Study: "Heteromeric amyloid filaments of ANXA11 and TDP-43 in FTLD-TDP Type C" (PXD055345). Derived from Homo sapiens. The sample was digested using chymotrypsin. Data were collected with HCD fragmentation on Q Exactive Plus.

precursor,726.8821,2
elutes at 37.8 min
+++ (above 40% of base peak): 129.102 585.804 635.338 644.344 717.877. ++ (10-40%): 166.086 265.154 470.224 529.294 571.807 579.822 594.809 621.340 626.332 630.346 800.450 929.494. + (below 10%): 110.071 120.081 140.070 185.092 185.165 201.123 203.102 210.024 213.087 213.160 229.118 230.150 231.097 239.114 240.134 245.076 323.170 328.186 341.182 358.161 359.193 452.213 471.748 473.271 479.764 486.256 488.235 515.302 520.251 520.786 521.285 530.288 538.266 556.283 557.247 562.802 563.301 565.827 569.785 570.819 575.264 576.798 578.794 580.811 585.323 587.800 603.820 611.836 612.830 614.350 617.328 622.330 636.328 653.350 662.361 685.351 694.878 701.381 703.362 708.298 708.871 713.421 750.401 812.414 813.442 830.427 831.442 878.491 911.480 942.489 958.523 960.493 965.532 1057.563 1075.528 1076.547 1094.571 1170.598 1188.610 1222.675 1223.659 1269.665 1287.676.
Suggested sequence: ETKESKKEDLVF
Chance of being right: 99%
Could also be: nothing close
Modifications: none | Backbone bonds with an ion: 10 of 11 | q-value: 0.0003 | Precursor neutral mass: 1451.750 Da
Ions assigned: b11-H2O²⁺ = 635.338, b11²⁺ = 644.344, p-H2O²⁺ = 717.877, b10-H2O²⁺ = 585.804, b10²⁺ = 594.809, y2 = 265.154, y1 = 166.086, b4-H2O = 470.224, y11²⁺ = 662.361, y10²⁺ = 611.836, b10 = 1188.610, b4 = 488.235, y8 = 965.532, y9 = 1094.571, b10-H2O = 1170.598, int. LV-CO = 185.165, int. LV = 213.160, imm(F) = 120.081, b3-H2O = 341.182, a2 = 203.102, b9²⁺ = 538.266, int. TK = 230.150, b6-H2O = 685.351, y11-H2O²⁺ = 653.350, b9 = 1075.528, int. DL = 229.118, b8-H2O = 942.489, b2-H2O = 213.087, y6 = 750.401, b6 = 703.362, b3 = 359.193, b2 = 231.097, int. EDL = 358.161, b11 = 1287.676, b7-H2O = 813.442, b5 = 575.264, int. DL-CO = 201.123, y10 = 1222.675, int. KESK = 473.271, y7 = 878.491, int. DLV = 328.186, b8 = 960.493, int. KEDL = 486.256, b11-H2O = 1269.665, int. ED = 245.076, b8-H2O²⁺ = 471.748